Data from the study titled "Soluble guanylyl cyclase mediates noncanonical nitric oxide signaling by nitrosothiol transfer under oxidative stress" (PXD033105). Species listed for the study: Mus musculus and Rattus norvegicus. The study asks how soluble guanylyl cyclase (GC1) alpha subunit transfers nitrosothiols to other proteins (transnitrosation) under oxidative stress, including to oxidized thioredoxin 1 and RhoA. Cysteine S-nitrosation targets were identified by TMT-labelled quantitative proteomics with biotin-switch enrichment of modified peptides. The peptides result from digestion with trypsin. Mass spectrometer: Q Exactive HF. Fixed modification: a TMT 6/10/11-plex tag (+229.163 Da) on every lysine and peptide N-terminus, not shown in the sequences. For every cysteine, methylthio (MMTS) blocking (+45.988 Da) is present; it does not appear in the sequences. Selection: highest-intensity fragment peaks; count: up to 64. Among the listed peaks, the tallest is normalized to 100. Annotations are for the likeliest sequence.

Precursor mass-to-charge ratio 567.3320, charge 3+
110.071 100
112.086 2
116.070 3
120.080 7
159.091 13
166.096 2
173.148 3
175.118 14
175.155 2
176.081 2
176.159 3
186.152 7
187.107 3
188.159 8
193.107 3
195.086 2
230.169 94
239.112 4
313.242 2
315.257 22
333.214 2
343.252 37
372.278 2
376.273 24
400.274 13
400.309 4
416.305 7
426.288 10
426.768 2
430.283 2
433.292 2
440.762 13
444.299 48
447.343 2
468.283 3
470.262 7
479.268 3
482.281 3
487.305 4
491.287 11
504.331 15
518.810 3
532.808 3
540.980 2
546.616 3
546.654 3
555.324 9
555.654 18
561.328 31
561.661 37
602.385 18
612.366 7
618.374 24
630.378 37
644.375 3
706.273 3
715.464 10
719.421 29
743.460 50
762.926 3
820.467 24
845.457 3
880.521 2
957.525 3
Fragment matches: y1 at 376.27, y2 at 504.33, y3 at 618.37, y4 at 719.42, y5 at 820.47, y6 at 957.53, y6^2 at 479.27, b1 at 343.25, b2 at 444.30, b3 at 630.38, b4 at 743.46, b5 at 880.52, b5^2 at 440.76, b6^2 at 491.29, y2-NH3 at 487.31, y6-H2O^2 at 470.26, b2-H2O at 426.29, b3-H2O at 612.37, b6-H2O^2 at 482.28, b7-H2O^2 at 532.81, a1 at 315.26, a2 at 416.31, a3 at 602.39, a4 at 715.46, precursor-H2O^3 at 561.33, precursor-NH3^3 at 561.66, HT internal at 239.11, H immonium at 110.07, W immonium at 159.09, tag ion at 230.17
Proposed sequence: LTWLHTTNQK
Confidence in the match: 0.99
Modified residues: only the fixed ones; Share of listed intensity explained: 83%; Bond coverage: 9 of 9; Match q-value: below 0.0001; Protein's organism: Rattus norvegicus